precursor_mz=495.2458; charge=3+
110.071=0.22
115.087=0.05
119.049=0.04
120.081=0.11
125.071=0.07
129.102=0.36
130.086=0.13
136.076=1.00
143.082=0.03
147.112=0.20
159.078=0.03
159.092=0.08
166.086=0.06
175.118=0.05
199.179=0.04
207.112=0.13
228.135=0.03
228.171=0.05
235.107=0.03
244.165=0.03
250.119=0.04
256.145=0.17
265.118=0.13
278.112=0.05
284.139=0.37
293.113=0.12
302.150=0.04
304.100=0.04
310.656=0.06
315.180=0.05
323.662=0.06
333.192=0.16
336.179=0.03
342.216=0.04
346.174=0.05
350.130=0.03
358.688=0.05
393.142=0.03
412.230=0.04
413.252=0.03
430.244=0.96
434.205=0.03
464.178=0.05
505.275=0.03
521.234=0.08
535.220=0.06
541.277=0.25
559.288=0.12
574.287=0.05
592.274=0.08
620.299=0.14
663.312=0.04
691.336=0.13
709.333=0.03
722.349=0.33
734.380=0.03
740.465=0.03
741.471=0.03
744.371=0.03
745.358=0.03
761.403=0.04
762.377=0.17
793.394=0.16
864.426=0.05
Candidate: VKNYDAAYEPWK (prob. 99%)
Modifications: none
Calculated mass: 1482.7143 Da
Matched intensity: 81%
Stretches of unproven order: V1-K2
Peaks accounted for: AA-CO internal = 115.087; y1-H2O = 129.102; y1-NH3 = 130.086; imm. Y = 136.076; AA internal = 143.082; y1 = 147.112; imm. W = 159.092; y3-NH3++ = 207.112; b2 = 228.171; AY internal = 235.107; NY-CO internal = 250.119; PW-CO internal = 256.145; YE-CO internal = 265.118; NY internal = 278.112; PW internal = 284.139; YE internal = 293.113; b5++ = 310.656; y2-H2O = 315.180; y2 = 333.192; b3 = 342.216; b6++ = 346.174; NYD internal = 393.142; y3 = 430.244; NYDA internal = 464.178; b4 = 505.275; KNYD internal = 521.234; y4-H2O = 541.277; y4 = 559.288; b5 = 620.299; b6 = 691.336; y5 = 722.349; a7 = 734.380; b7-H2O = 744.371; b7-NH3 = 745.358; b7 = 762.377; y6 = 793.394; y7 = 864.426

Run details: The sample was obtained from Maribacter sp. MAR_2009_72. The protein sample was treated with trypsin for digestion. Instrument: Q Exactive HF, HCD.